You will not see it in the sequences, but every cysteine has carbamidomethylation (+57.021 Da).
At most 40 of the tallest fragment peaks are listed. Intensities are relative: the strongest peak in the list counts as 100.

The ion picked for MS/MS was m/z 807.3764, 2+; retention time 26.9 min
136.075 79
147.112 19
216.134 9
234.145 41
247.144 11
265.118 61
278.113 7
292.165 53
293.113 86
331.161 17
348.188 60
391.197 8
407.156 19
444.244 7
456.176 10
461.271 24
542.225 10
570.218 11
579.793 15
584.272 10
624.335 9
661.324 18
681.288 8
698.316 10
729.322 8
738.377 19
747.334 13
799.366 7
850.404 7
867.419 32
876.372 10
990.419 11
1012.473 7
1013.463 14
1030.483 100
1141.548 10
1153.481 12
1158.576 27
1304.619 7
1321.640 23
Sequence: YEYKYENYINSK (0.99)
Chemical formula: C75H104N16O24
Mass error: -1.7 ppm
Explained intensity: 94%
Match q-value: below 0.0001
Organism: Flavobacterium johnsoniae
Measured neutral mass: 1612.738 Da
Peaks accounted for:
136.075 79 imm(Y)
147.112 19 y1
216.134 9 y2-H2O
234.145 41 y2
247.144 11 n/a
265.118 61 a2
278.113 7 internal NY
292.165 53 internal YK
293.113 86 b2
331.161 17 y3-NH3
348.188 60 y3
391.197 8 internal NYI
407.156 19 internal YEN
444.244 7 y4-NH3
456.176 10 b3
461.271 24 y4
542.225 10 n/a
570.218 11 internal YENY
579.793 15 y9²⁺
584.272 10 b4
624.335 9 y5
661.324 18 y10²⁺
681.288 8 n/a
698.316 10 n/a
729.322 8 b5-H2O
738.377 19 y6
747.334 13 b5
799.366 7 n/a
850.404 7 n/a
867.419 32 y7
876.372 10 b6
990.419 11 b7
1012.473 7 y8-H2O
1013.463 14 y8-NH3
1030.483 100 y8
1141.548 10 y9-NH3
1153.481 12 b8
1158.576 27 y9
1304.619 7 y10-NH3
1321.640 23 y10

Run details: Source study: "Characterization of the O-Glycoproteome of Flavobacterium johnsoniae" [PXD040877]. Sampled organism(s): Flavobacterium johnsoniae UW101. Recorded for this sample: strain: UW101; extract: SDS-PAGE gel bands, trypsin digest. Proteins were subjected to digestion with trypsin. Acquisition was done on Orbitrap Fusion Lumos.